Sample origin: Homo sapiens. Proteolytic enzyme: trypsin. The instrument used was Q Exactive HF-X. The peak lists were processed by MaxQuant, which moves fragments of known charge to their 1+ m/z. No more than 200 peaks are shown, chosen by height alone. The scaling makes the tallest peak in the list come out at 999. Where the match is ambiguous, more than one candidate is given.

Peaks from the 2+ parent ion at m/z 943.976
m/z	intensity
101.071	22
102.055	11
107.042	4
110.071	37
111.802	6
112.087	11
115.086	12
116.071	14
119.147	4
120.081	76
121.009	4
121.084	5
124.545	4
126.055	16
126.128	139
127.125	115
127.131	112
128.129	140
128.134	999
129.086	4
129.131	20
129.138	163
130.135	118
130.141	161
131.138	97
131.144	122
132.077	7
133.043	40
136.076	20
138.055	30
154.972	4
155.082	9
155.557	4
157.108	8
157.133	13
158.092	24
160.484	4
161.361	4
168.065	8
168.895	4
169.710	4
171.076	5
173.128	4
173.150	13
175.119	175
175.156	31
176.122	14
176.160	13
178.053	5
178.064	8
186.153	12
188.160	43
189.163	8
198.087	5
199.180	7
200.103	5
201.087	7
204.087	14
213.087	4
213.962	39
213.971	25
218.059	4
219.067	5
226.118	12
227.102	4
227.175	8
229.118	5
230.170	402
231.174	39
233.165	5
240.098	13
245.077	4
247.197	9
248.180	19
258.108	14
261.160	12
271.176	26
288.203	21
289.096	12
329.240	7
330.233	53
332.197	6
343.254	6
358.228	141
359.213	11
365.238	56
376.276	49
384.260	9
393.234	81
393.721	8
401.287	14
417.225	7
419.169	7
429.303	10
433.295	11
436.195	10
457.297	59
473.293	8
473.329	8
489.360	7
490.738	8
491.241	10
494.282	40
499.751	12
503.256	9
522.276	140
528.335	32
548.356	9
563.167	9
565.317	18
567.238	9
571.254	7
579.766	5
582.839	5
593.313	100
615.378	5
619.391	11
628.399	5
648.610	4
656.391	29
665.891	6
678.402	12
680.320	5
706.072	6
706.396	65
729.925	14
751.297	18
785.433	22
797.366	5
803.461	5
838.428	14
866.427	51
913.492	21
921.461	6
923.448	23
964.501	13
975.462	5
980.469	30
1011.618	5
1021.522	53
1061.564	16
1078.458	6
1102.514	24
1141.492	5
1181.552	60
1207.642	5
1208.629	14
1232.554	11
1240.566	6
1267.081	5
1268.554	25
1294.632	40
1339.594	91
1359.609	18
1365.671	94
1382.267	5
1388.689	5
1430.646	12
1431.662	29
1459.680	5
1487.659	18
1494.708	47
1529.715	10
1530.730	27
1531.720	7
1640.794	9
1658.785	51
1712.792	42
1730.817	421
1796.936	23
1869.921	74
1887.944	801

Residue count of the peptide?
The peptide is 13 residues long.

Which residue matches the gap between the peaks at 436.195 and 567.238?
gap=131.043; residue=methionine (M); residue mass=131.040

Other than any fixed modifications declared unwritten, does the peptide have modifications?
Yes (a TMT 6/10/11-plex tag on the N-terminus and carbamidomethylation on C11).

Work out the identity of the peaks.
175.12: y1, 436.20: y3, 567.24: y4, 680.32: y5, 1102.51: y8, 1359.61: y10, 1430.65: y11, 1529.72: y12, 358.23: b1, 457.30: b2, 528.34: b3, 656.39: b4, 785.43: b5, 913.49: b6, 1207.64: b8, 157.11: y1-H2O, 158.09: y1-NH3, 419.17: y3-NH3, 330.23: a1, 429.30: a2, 628.40: a4, 101.07: Q immonium, 102.06: E immonium, 112.09: R-NH3 immonium, 120.08: F immonium, 133.04: C(cam) immonium, 230.17: tag ion, 126.13: tag reporter, 127.13: tag reporter, 127.13: tag reporter, 128.13: tag reporter, 128.13: tag reporter, 129.13: tag reporter, 129.14: tag reporter, 130.14: tag reporter, 130.14: tag reporter, 131.14: tag reporter, 131.14: tag reporter, 121.08: F immonium isotope, 176.12: y1 isotope, 231.17: tag ion isotope

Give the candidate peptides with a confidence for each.
(+229.16)-QVAQEQFFLMC(+57.02)TR, probability 0.99

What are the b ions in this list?
b1, b2, b3, b4, b5, b6 and b8.

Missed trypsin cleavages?
It has none.

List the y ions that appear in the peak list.
y1, y3, y4, y5, y8, y10, y11 and y12.

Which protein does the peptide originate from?
Ubiquitin carboxyl-terminal hydrolase 9X (USP9X, Q93008), residues 1330 to 1342.